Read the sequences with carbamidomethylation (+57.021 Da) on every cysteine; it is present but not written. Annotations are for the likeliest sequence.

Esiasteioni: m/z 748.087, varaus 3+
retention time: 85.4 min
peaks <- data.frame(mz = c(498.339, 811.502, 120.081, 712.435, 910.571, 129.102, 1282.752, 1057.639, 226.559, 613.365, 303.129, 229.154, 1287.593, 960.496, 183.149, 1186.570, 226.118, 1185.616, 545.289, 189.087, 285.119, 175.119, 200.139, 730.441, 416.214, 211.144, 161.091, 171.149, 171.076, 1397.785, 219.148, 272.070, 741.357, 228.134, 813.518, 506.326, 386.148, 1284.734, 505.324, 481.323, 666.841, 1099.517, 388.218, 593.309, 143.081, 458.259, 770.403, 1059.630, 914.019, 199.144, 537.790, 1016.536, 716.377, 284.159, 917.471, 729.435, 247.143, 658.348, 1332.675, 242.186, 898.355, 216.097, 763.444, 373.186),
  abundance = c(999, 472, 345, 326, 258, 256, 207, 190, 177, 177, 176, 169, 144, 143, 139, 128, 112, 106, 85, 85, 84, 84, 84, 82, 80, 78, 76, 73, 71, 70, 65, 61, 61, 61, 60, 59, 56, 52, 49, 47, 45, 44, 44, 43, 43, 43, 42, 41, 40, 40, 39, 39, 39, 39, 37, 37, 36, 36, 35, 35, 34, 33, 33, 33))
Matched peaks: 175.12 (y1), 498.34 (y4), 613.37 (y5), 712.44 (y6), 811.50 (y7), 910.57 (y8), 1057.64 (y9), 1282.75 (y11), 1397.79 (y12), 763.44 (y13++), 914.02 (y16++), 189.09 (b2), 303.13 (b3), 416.21 (b4), 960.50 (b9), 1185.62 (b11), 593.31 (b11++), 1332.68 (b12), 666.84 (b12++), 716.38 (b13++), 171.08 (b2-H2O), 285.12 (b3-H2O), 161.09 (a2), 388.22 (a4), 171.15 (int(VV-CO)), 183.15 (int(PL-CO)), 199.14 (int(VV)), 200.14 (int(NL-CO)), 211.14 (int(PL)), 216.10 (int(TN)), 219.15 (int(FV-CO)), 226.12 (int(PQ)), 228.13 (int(NL)), 242.19 (int(LK)), 247.14 (int(FV)), 373.19 (int(PQF)), 458.26 (int(TLKD)), 120.08 (immonium F)
Suggested sequence: STNLSTLKDPQFVVVDPLLR
How sure: 0.99
Next best: none
PTMs: none
Chemical formula: C101H168N26O31
Calculated monoisotopic mass: 2241.2369 Da
Matched intensity: 73%
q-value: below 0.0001
Protein match: Fervidolysin (fls, Q93LQ6)
Taxon: Fervidobacterium pennivorans
Precursor neutral mass: 2241.239 Da

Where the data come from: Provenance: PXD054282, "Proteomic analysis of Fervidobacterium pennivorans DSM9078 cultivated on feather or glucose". The sample under study is from Fervidobacterium pennivorans DSM 9078. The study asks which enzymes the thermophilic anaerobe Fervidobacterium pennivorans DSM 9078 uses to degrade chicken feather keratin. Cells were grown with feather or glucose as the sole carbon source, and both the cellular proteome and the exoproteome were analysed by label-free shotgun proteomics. Protein digestion was performed with trypsin. The instrument was Orbitrap Exploris 480.